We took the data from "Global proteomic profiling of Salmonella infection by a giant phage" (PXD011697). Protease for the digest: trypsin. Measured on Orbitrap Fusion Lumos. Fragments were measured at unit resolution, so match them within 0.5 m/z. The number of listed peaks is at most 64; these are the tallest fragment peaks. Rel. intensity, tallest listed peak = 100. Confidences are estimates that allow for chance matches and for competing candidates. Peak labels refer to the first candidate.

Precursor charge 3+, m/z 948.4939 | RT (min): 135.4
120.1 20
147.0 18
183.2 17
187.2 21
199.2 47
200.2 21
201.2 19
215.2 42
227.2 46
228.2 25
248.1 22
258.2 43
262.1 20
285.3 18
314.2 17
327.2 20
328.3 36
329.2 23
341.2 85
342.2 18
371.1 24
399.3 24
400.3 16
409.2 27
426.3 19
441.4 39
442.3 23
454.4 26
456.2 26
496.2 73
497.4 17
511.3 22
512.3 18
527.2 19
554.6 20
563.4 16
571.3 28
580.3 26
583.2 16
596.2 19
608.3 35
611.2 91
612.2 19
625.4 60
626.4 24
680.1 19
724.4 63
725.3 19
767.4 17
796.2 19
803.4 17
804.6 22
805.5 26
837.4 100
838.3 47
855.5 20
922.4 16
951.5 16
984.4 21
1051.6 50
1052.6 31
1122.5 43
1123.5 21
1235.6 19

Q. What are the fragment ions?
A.
- imm. F, 120.1
- y1, 147.0
- a2, 199.2
- b2, 227.2
- y2, 262.1
- b3, 341.2
- y3, 409.2
- b4, 454.4
- y4, 496.2
- y4 isotope, 497.4
- b5, 511.3
- b6-17, 608.3
- y5, 611.2
- y5 isotope, 612.2
- b6, 625.4
- b6 isotope, 626.4
- y6, 724.4
- y6 isotope, 725.3
- y14^2+, 803.4
- y7 or b8, 837.4
- b9, 951.5
- y9, 1051.6
- y9 isotope, 1052.6
- y10, 1122.5
- y10 isotope, 1123.5
- y11, 1235.6

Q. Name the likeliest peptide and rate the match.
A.
1) IINIGNPDNEASIQELATLLLDSFDK, probability 99%

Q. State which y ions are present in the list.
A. y1, y2, y3, y4, y5, y6, y9, y10, y11 and y14.

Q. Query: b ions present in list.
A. b2, b3, b4, b5, b6 and b9.